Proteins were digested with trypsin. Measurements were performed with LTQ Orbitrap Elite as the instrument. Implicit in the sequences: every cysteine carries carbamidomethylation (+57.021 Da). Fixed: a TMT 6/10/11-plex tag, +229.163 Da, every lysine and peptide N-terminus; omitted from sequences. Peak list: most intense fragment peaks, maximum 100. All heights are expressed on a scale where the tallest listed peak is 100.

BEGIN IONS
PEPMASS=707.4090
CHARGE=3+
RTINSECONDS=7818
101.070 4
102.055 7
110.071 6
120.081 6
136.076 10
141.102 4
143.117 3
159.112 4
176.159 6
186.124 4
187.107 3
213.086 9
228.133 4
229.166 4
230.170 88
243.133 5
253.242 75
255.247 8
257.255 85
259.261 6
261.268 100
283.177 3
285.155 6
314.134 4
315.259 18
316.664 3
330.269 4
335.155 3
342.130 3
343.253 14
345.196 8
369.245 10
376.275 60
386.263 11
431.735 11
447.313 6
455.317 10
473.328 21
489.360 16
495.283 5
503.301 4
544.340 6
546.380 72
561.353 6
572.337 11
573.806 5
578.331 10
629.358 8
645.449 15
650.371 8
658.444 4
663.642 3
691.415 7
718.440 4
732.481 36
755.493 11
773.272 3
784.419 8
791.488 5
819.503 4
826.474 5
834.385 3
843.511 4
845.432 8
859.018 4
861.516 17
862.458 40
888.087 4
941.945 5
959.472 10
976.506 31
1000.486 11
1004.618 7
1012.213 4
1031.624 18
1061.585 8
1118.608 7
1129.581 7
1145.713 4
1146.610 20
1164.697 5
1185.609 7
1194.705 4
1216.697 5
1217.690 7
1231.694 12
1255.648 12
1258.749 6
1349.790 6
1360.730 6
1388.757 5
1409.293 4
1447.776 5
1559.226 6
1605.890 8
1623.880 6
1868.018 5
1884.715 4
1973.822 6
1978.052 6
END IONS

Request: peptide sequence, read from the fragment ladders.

In neutral form, the 3+ precursor at m/z 707.4090 has a mass of 2119.205 Da.

y ladder, starting at 19.018 for water plus a proton, read from the C-terminus:
y1 376.275: +357.257 = K(+229.16)
y2 489.360: +113.085 = L/I
y3 546.380: +57.020 = G
y4 645.449: +99.069 = V
y5 732.481: +87.032 = S
y6 861.516: +129.035 = E
y8 1031.624: +170.108 = a gap, perhaps A + V, or G + L/I
y10 1258.749: +227.125 = a gap, perhaps A + R, or L/I + N, or Q + V
Gap between the last y ion and the whole peptide (MH+): 861.46 = a gap, left open

b series, N-terminal residue first, counted from a proton (1.007):
b? 862.458: +861.451 = a gap, left open
b? 976.506: +114.048 = N
b? 1146.610: +170.104 = a gap, perhaps A + V, or G + L/I

Across the two ladders, b 976.506 to the complement of y 1031.624: 113.09 = L/I
Across the two ladders, b 1146.610 to the complement of y 1031.624: 57.01 = G
Across the two ladders, b 1146.610 to the complement of y 861.516: 113.09 = L/I

Putting the steps together: {861.451}NLGLESVGLK. This is not a full sequence. Each L may be isoleucine.

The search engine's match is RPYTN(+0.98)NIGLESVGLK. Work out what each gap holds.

(+229.16)-RPYTN(+0.98) weighs 861.455, for the gap of 861.451.
Peptide mass: 2119.204 Da (calculated).

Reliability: high, 95%
Peak labels: 102.055 -> imm. E, 136.076 -> imm. Y, 230.170 -> cleaved tag, 285.155 -> NIG internal, 376.275 -> y1, 431.735 -> b5 2+, 489.360 -> y2, 546.380 -> y3, 573.806 -> b8 2+, 629.358 -> b3-NH3, 645.449 -> y4, 732.481 -> y5, 843.511 -> y6-H2O, 845.432 -> b5-NH3, 861.516 -> y6, 862.458 -> b5, 959.472 -> b6-NH3, 976.506 -> b6, 1031.624 -> y8, 1118.608 -> a8, 1129.581 -> b8-NH3, 1146.610 -> b8, 1258.749 -> y10